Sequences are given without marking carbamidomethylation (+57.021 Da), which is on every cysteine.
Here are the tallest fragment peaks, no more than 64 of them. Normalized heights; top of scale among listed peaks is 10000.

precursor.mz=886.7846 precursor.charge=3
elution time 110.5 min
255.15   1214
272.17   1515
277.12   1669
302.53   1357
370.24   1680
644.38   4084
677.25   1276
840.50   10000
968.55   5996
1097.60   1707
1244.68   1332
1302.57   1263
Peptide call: GLAGVQPYDEGDVLFEGAPVSLATPR
Match confidence: 60%
Also possible: none in contention
Precursor neutral mass: 2657.332 Da
What each peak is:
y2: 272.17
y6: 644.38
y8: 840.50
y10: 968.55
y11: 1097.60
y12: 1244.68
y2-NH3: 255.15
int. FE: 277.12
int. PYDEGD: 677.25

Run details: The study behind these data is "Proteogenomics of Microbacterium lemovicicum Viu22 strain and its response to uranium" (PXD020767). The sample under study is from Microbacterium sp. LEw-1055. Experimental condition: strain: Viu22. Enzymatic digestion was performed using trypsin. Instrument | Q Exactive HF.